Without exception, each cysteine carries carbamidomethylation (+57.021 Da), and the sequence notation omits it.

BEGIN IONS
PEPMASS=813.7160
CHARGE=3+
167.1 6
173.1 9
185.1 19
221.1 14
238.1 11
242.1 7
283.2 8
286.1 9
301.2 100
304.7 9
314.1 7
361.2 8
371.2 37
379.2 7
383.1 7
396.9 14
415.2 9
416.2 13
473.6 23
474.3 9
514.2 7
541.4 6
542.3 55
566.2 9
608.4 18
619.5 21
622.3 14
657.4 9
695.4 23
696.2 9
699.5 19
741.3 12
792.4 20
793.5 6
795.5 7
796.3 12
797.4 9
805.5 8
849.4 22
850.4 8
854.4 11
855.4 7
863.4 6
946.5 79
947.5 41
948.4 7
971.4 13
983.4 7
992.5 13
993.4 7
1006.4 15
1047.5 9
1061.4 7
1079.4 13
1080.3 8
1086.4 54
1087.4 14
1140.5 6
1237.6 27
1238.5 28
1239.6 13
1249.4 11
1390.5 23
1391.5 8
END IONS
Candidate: PAGPAGDEPAESPSETPGPSPAGPTR[+10.0083]
Probability correct: 0.99
Formula: C96[13C]6H157N25[15N]4O40
Monoisotopic mass: 2438.1225 Da
Share of listed intensity explained: 34%
Bond coverage: 11 of 25
Taxon: Homo sapiens
Residues the ladder does not order: P1-D7, E8-A10, P13-E15, G18-S20, P21-G23
Annotated peaks: 167.1 is y1-H2O; 185.1 is y1; 286.1 is y2; 304.7 is y6++; 383.1 is y3; 396.9 is y8++ or b9++; 566.2 is b7; 608.4 is y6; 695.4 is y7 or b8; 792.4 is y8 or b9; 796.3 is b17++; 849.4 is y9; 850.4 is y9 isotope; 863.4 is b10; 946.5 is y10; 947.5 is y10 isotope; 992.5 is b11; 993.4 is b11 isotope; 1047.5 is y11; 1061.4 is b12-H2O; 1079.4 is b12; 1080.3 is b12 isotope

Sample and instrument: Organism: Homo sapiens. The measurements were made on Orbitrap Fusion. MS2 resolution: low (0.5 m/z tolerance).